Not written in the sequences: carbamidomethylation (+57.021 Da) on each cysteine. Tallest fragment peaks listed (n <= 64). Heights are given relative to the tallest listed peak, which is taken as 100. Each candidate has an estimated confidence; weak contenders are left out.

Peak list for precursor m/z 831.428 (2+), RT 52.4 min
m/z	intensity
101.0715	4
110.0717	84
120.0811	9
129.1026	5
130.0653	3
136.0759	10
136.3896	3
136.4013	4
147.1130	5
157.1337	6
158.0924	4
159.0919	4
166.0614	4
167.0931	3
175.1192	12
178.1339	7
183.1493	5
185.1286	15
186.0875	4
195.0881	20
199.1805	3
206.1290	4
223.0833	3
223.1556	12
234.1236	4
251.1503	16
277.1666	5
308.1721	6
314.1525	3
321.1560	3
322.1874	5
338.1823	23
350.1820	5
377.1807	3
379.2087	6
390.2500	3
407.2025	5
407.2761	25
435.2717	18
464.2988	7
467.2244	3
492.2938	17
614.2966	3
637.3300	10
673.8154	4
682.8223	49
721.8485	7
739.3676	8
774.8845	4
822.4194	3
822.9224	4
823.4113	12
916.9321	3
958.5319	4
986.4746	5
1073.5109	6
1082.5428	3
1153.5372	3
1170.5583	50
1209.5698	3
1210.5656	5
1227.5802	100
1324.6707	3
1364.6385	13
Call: LALHGPSYWGLEYR
Conf.: 0.99
Mods: none; Molecular formula: C79H112N20O20; Calculated monoisotopic mass: 1660.8362 Da; Intensity explained: 85%; Cleavages seen: 13 of 13; Measured neutral mass: 1660.841 Da; Cleavage: one end was not made by the enzyme
Fragment matches:
* 110.0717 = immonium H
* 136.0759 = immonium Y
* 157.1337 = a2
* 158.0924 = y1-NH3
* 159.0919 = immonium W
* 167.0931 = HG-CO internal
* 175.1192 = y1
* 185.1286 = b2
* 195.0881 = HG internal
* 223.1556 = LH-CO internal
* 251.1503 = LH internal
* 308.1721 = LHG internal
* 321.1560 = y2-NH3
* 322.1874 = ALH internal
* 338.1823 = y2
* 379.2087 = ALHG internal
* 407.2761 = a4
* 435.2717 = b4
* 464.2988 = a5
* 467.2244 = y3
* 492.2938 = b5
* 614.2966 = y10++
* 637.3300 = y5
* 673.8154 = y11-H2O++
* 682.8223 = y11++
* 739.3676 = y12++
* 774.8845 = y13++
* 822.4194 = precursor-H2O++
* 822.9224 = precursor-H2O++ 13C
* 823.4113 = y6
* 986.4746 = y7
* 1073.5109 = y8
* 1082.5428 = b10
* 1153.5372 = y9-NH3
* 1170.5583 = y9
* 1209.5698 = y10-H2O
* 1210.5656 = y10-H2O 13C
* 1227.5802 = y10
* 1324.6707 = b12
* 1364.6385 = y11

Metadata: Species listed for the study: Homo sapiens and Mus musculus. The proteins underwent trypsin digestion. Precursor fragmentation: HCD.